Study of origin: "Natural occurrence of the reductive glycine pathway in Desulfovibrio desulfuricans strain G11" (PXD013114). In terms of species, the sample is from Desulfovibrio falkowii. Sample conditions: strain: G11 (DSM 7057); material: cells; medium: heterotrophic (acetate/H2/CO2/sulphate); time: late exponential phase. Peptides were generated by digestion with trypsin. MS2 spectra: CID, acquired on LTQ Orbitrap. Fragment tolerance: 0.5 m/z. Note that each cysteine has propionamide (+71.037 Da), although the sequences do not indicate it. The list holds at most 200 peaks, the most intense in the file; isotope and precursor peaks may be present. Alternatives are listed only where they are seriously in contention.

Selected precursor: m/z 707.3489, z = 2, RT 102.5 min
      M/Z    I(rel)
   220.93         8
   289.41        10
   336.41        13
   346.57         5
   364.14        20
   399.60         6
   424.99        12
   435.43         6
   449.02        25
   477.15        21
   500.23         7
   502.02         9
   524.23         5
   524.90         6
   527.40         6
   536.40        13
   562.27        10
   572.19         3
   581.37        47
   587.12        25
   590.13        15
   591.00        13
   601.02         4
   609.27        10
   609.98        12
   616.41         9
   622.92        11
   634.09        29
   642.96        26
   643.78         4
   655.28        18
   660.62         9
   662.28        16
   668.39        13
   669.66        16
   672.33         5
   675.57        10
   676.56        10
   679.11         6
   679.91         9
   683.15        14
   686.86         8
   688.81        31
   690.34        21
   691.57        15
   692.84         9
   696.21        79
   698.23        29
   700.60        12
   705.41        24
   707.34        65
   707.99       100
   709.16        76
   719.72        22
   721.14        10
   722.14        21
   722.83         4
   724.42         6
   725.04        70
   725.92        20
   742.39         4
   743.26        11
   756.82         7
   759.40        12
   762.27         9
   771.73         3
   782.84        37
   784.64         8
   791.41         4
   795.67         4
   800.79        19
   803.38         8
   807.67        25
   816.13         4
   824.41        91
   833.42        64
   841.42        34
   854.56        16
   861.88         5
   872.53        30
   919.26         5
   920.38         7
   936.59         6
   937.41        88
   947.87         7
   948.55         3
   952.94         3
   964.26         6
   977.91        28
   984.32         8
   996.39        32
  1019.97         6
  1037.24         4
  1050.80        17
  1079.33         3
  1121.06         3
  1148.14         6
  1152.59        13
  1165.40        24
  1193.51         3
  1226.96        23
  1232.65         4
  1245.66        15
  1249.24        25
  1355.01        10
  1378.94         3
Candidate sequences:
  TFDLINEGFTEK (0.99)
Modified residues: none | Calculated mass: 1412.6824 Da | Backbone bonds with an ion: 6 of 11 | Neutral mass: 1412.683 Da
Peaks accounted for:
ion	m/z
y4	524.23
y5	581.37
y7	824.41
y8	937.41
y9	1050.80
y10	1165.40
b3	364.14
b4	477.15
b5	590.13
b7	833.42
y8-17	920.38
b5-18	572.19
a5	562.27
precursor-18^2	698.23